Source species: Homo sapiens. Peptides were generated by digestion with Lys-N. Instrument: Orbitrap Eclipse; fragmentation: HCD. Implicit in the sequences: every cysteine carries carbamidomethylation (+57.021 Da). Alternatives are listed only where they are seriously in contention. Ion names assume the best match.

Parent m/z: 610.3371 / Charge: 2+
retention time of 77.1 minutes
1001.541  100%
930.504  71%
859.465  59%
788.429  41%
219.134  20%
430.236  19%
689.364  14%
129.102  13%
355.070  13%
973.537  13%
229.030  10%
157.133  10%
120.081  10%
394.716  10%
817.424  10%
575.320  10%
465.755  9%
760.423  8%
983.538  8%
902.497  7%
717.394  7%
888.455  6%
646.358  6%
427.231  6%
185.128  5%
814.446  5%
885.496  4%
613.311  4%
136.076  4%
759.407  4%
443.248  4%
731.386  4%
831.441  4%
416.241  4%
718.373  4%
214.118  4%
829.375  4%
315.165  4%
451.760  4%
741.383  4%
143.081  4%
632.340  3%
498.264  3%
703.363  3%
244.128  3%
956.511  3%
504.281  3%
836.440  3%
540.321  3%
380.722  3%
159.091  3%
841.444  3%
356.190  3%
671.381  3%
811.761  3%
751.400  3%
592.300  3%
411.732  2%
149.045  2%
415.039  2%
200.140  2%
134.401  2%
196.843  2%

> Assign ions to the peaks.
imm. F	120.081
internal AA	143.081
internal LA-28	157.133
internal LA	185.128
internal GGV	214.118
y2	219.134
b2	244.128
b8^2	394.716
b9^2	430.236
b10^2	465.755
b4	504.281
b5	575.320
b6	632.340
b7	689.364
b8	788.429
b9	859.465
b10	930.504
b11-18	983.538
b11	1001.541

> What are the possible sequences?
KDFLAGGVAAAIS
Chance of being right: 99%
Not ruled out: none